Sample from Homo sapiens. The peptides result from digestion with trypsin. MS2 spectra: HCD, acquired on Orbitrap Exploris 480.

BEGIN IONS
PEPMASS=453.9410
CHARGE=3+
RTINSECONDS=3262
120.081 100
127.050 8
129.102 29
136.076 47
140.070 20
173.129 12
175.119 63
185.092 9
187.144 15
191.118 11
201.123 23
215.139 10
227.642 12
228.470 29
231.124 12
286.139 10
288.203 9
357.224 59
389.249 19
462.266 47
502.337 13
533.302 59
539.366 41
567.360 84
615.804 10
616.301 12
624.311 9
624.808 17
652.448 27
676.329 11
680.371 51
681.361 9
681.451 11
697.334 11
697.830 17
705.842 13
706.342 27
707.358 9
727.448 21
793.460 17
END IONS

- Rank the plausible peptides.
  RTVPILFASTVR 0.99

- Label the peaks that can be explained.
  175.119 [y1], 462.266 [y4], 533.302 [y5], 680.371 [y6], 793.460 [y7], 357.224 [b3], 227.642 [b4 2+], 567.360 [b5], 539.366 [a5], 173.129 [internal TV-CO], 201.123 [internal TV], 120.081 [imm F]